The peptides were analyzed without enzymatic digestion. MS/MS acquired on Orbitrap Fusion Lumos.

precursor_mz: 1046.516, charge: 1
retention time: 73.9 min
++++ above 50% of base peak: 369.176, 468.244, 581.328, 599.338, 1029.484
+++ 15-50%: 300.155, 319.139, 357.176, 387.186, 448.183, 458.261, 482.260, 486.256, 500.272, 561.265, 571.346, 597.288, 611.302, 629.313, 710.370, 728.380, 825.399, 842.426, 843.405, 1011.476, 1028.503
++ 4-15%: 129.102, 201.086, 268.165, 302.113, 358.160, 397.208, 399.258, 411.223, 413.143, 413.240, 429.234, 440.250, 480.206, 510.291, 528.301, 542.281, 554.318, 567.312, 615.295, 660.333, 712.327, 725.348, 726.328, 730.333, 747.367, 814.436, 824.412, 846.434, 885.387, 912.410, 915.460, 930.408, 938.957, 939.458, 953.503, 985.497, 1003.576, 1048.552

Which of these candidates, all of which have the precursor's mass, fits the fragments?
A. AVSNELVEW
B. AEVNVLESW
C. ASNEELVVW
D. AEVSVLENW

Option D, AEVSVLENW. b and y ions matched: 1 for A, 5 for B, 1 for C and 13 for D.

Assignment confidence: firm
Identified fragments: b(2) = 201.086, b(3) = 300.155, y(2) = 319.139, int LEN = 357.176, b(4)-H2O = 369.176, b(4) = 387.186, int VSVL = 399.258, int SVLE = 429.234, y(3) = 448.183, a(5) = 458.261, b(5)-H2O = 468.244, b(5) = 486.256, y(4) = 561.265, a(6) = 571.346, b(6)-H2O = 581.328, b(6) = 599.338, y(5) = 660.333, b(7)-H2O = 710.370, b(7) = 728.380, y(6)-NH3 = 730.333, y(6) = 747.367, b(8)-H2O = 824.412, b(8)-NH3 = 825.399, b(8) = 842.426, y(7) = 846.434, p-H2O = 1028.503, p-NH3 = 1029.484